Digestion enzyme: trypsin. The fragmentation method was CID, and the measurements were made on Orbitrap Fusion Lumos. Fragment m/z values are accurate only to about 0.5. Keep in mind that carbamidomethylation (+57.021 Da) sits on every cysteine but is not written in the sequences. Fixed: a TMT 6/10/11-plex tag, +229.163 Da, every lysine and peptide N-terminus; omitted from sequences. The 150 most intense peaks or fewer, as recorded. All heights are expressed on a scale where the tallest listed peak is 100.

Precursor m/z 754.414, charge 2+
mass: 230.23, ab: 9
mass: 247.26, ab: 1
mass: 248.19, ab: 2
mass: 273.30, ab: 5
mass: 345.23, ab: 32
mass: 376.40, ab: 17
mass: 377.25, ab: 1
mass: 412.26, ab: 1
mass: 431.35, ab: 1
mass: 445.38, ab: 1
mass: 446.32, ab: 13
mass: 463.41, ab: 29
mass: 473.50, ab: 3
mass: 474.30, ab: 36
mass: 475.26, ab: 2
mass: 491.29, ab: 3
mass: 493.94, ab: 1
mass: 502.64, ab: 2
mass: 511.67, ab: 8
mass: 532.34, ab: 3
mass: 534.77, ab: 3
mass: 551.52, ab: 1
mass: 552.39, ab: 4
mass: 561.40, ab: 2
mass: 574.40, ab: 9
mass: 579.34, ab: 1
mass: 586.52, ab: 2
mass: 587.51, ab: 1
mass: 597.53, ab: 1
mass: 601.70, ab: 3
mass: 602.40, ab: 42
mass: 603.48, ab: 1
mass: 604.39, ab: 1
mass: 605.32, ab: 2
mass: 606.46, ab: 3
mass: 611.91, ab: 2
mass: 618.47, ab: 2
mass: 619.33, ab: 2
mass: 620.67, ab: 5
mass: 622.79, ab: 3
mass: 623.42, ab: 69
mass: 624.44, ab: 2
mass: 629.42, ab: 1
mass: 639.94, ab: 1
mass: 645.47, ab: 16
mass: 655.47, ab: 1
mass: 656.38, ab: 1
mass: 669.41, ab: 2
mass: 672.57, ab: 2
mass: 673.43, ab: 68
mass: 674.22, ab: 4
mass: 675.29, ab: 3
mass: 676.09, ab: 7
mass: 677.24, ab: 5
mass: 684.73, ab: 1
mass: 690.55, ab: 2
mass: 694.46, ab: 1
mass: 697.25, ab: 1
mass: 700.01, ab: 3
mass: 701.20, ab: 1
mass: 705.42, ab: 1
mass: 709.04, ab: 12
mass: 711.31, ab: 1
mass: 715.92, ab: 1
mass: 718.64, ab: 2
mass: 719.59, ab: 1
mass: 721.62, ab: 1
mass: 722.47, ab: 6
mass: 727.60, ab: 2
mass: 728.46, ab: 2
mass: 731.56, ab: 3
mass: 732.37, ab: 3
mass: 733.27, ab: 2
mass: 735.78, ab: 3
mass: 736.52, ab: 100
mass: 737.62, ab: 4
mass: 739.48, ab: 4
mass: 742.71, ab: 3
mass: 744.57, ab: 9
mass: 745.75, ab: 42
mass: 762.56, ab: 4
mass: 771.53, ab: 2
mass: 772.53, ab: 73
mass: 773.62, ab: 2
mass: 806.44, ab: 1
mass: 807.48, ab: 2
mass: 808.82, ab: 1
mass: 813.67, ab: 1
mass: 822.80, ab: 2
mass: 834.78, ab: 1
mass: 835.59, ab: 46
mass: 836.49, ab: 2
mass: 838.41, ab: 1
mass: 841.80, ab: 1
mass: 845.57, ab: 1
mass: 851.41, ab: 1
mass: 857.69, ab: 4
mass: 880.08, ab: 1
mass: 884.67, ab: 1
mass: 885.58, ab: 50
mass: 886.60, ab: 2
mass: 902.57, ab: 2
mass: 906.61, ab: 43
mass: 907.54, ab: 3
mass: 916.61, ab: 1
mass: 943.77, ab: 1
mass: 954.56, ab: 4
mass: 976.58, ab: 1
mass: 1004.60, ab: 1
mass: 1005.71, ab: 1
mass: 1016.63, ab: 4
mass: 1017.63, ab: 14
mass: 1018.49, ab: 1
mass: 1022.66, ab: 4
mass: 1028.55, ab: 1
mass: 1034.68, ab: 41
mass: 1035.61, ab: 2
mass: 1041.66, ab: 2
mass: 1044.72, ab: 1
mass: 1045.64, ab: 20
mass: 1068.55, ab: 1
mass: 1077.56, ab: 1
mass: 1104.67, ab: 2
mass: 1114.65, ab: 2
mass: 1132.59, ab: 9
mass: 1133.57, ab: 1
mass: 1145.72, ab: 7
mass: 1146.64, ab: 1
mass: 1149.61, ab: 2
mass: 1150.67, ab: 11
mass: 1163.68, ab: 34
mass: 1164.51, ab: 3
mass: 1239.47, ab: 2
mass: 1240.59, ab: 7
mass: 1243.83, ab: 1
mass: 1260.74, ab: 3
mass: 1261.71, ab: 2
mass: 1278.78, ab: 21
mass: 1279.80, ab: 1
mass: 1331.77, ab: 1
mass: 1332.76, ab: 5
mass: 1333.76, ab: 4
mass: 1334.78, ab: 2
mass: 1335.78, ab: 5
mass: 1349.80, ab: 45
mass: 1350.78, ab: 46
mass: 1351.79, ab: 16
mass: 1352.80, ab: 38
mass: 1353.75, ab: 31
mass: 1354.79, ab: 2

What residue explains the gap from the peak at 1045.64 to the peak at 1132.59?
A gap of 86.95 fits serine (S), residue mass 87.03.

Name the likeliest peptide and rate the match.
- DEQAVLCSK (very high)

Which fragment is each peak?
345.23 [b1+], 376.40 [y1+], 377.25 [y1+ iso1], 446.32 [a2+], 463.41 [y2+], 474.30 [b2+], 475.26 [b2+ iso1], 574.40 [a3+], 602.40 [b3+], 603.48 [b3+ iso1], 606.46 [y3-NH3+], 623.42 [y3+], 624.44 [y3+ iso1], 645.47 [a4+], 673.43 [b4+], 736.52 [y4+], 737.62 [y4+ iso1], 744.57 [a5+], 745.75 [precursor-H2O++], 772.53 [b5+], 773.62 [b5+ iso1], 835.59 [y5+], 836.49 [y5+ iso1], 885.58 [b6+], 886.60 [b6+ iso1], 906.61 [y6+], 907.54 [y6+ iso1], 1016.63 [y7-H2O+], 1017.63 [y7-NH3+ or a7+], 1034.68 [y7+], 1035.61 [y7+ iso1], 1045.64 [b7+], 1132.59 [b8+], 1133.57 [b8+ iso1], 1145.72 [y8-H2O+], 1163.68 [y8+], 1164.51 [y8+ iso1]

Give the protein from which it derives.
Sister chromatid cohesion protein DCC1 (DSCC1, Q9BVC3), residues 69 to 77.